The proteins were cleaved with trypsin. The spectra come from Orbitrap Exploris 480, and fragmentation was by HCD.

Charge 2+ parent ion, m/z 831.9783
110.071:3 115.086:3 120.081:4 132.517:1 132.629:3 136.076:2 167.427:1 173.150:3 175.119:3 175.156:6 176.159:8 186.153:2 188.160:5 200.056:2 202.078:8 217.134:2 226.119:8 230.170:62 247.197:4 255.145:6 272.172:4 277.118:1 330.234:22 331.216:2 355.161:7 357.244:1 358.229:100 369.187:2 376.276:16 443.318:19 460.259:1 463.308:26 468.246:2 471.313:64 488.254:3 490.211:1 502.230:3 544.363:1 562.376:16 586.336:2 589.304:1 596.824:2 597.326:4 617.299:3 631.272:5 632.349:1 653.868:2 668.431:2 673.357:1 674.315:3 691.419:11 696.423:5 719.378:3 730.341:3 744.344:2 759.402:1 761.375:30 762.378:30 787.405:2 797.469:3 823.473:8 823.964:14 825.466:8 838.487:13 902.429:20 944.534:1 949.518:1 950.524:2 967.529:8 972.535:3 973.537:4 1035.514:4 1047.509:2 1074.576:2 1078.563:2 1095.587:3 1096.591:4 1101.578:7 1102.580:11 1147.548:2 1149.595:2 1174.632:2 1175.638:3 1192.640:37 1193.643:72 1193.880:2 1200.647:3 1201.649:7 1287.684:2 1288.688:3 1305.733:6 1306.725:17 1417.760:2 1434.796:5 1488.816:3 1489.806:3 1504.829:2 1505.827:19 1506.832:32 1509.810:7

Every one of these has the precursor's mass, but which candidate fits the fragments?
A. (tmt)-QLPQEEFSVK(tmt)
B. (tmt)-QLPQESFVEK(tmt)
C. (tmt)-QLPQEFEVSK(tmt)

C

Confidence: secure
Peak annotations: immonium F at 120.081 | int. PQ at 226.119 | intact tag at 230.170 | int. EF at 277.118 | a1 at 330.234 | int. PQE at 355.161 | b1 at 358.229 | y1 at 376.276 | a2 at 443.318 | y2 at 463.308 | int. LPQE at 468.246 | b2 at 471.313 | int. PQEF at 502.230 | y3-18 at 544.363 | y3 at 562.376 | y8(2+) at 596.824 | int. PQEFE at 631.272 | a4 at 668.431 | y4 at 691.419 | b4 at 696.423 | int. PQEFEV at 730.341 | a5 at 797.469 | b5 at 825.466 | y5 at 838.487 | a6 at 944.534 | y6-18 at 949.518 | y6-18 13C at 950.524 | y6 at 967.529 | b6 at 972.535 | y7-17 at 1078.563 | y7 at 1095.587 | y7 13C at 1096.591 | b7 at 1101.578 | y8-18 at 1174.632 | y8-18 13C at 1175.638 | y8 at 1192.640 | b8 at 1200.647 | b9 at 1287.684 | y9-17 at 1288.688 | y9 at 1305.733